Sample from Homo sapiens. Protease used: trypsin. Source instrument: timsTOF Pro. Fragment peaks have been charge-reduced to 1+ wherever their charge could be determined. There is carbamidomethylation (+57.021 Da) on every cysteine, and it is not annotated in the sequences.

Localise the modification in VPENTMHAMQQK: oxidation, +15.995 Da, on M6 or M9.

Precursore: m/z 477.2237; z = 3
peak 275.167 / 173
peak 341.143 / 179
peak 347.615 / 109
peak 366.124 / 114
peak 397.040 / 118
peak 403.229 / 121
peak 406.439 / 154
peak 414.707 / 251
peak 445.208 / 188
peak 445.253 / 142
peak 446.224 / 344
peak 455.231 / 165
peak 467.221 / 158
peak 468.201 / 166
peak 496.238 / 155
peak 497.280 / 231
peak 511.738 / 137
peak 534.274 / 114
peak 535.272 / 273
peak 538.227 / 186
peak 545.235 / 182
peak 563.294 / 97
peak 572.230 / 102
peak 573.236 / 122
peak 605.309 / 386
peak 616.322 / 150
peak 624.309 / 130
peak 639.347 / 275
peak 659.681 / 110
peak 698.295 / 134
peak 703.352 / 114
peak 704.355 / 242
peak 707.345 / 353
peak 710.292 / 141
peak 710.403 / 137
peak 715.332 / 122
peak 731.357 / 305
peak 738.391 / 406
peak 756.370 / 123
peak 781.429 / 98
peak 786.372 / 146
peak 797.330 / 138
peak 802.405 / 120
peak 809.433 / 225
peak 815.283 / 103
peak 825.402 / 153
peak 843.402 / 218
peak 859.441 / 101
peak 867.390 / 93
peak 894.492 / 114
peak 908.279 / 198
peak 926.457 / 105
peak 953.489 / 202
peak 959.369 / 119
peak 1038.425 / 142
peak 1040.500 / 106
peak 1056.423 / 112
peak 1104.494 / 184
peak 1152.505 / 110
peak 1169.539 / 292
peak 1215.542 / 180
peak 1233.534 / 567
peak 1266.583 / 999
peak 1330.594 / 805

M6 is the modified position, so the peptide reads VPENTM[+15.9949]HAMQQK. Ion evidence (y4 at 534.274 and y5 at 605.309) fits M6, not M9.

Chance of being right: 0.99
Explained peaks:
- y2, 275.167
- y3, 403.229
- y4, 534.274
- y5, 605.309
- y7^2+, 445.208
- y9, 1104.494
- y10, 1233.534
- y11, 1330.594
- y7-CH4SO, 825.402
- y8-CH4SO, 926.457
- y9-CH4SO, 1040.500
- y10-CH4SO, 1169.539
- y10-H2O, 1215.542
- prec^2+, 715.332
- int. HAMQ, 468.201